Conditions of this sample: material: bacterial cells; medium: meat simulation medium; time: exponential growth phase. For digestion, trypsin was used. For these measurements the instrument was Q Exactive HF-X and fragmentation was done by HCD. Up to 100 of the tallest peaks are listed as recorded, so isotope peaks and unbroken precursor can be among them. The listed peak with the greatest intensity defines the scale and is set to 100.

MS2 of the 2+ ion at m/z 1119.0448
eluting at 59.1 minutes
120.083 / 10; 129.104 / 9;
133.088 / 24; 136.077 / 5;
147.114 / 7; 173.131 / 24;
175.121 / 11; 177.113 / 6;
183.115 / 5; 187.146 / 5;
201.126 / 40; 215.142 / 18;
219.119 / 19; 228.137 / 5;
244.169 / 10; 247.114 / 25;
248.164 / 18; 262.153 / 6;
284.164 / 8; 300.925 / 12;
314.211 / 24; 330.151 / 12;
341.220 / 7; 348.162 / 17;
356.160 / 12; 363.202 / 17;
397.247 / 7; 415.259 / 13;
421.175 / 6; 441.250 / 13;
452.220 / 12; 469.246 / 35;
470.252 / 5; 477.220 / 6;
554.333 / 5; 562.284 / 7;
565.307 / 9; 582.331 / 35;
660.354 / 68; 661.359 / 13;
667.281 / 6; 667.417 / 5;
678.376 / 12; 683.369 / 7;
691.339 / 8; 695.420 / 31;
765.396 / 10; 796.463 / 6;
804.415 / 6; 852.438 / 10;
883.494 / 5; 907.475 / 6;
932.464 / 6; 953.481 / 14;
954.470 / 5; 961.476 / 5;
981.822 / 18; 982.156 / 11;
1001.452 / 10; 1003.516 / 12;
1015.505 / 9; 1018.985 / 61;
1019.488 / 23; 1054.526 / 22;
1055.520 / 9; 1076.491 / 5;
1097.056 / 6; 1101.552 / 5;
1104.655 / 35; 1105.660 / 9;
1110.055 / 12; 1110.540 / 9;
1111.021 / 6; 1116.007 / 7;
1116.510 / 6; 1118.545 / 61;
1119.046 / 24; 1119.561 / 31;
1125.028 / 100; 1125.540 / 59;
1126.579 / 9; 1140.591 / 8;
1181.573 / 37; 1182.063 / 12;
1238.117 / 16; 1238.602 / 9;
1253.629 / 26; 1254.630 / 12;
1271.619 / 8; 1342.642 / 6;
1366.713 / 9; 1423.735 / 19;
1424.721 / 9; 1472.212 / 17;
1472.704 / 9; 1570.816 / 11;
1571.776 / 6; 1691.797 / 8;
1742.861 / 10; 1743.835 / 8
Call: M(ox)VTFGDFGLQATTSSW(ox)ITSR, probability 75%; or something else, probability 25%
Peak annotations:
y1 +R	175.121
y2 +S	262.153
y3 +T	363.202
y6 +SW(ox)I	765.396
y7 +S	852.438
y8 +T	953.481
y9 +T	1054.526
y11 +QA	1253.629
y12 +L	1366.713
y13 +G	1423.735
y14 +F	1570.816
y16 +GD	1742.861
b2 +M(ox)V	247.114
b3 +T	348.162
b6 +FGD	667.281
y5-H2O	660.354
b2-CH4SO	183.115
b3-CH4SO	284.164
b3-H2O	330.151
b4-H2O	477.220
b11-CH4SO	1119.561
a2	219.119
parent-NH3 2+	1110.540
parent 2+	1119.046
int(TFGD)	421.175
imm F	120.083
y5-H2O M+1	661.359
y11 M+1	1254.630